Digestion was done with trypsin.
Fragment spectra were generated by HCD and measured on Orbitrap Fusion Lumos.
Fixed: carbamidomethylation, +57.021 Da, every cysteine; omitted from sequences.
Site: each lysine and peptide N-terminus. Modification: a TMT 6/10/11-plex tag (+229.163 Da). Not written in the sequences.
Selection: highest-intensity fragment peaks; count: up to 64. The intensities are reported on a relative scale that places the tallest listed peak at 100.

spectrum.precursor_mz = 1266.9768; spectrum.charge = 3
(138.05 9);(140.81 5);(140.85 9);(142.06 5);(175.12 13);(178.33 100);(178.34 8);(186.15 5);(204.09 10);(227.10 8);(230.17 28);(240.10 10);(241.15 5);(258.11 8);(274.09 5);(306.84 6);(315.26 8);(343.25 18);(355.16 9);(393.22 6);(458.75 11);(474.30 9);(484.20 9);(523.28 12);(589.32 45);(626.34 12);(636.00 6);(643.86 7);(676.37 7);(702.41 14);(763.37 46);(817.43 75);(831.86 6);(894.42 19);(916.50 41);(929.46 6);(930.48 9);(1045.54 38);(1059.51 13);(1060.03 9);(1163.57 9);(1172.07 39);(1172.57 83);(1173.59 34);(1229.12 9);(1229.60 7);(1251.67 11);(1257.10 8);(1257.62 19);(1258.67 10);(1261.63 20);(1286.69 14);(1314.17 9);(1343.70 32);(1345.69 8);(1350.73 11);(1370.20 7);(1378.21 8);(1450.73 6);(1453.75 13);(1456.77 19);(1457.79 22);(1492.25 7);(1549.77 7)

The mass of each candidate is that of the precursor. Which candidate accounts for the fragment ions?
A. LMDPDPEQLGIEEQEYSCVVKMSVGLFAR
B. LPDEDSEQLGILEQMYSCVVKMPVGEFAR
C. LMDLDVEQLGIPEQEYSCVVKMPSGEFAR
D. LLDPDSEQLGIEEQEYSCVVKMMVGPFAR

Answer: C (LMDLDVEQLGIPEQEYSCVVKMPSGEFAR). b and y ions matched to peaks: 5 for A, 3 for B, 19 for C and 3 for D.

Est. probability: 0.99
Identified fragments: y1+ at 175.12; int. PE at 227.10; tag ion at 230.17; int. EQ-H2O at 240.10; int. EQ at 258.11; a1+ at 315.26; b1+ at 343.25; int. PEQ at 355.16; y3+ at 393.22; b2+ at 474.30; int. PEQE at 484.20; b3+ at 589.32; y9++ at 626.34; b4+ at 702.41; y7+ at 763.37; b5+ at 817.43; y8+ at 894.42; b6+ at 916.50; y14++ at 930.48; b7+ at 1045.54; y18-NH3++ at 1163.57; y18++ at 1172.07; y18++ isotope at 1172.57; b8+ at 1173.59; y9+ at 1251.67; b9+ at 1286.69; b10+ at 1343.70; y10+ at 1350.73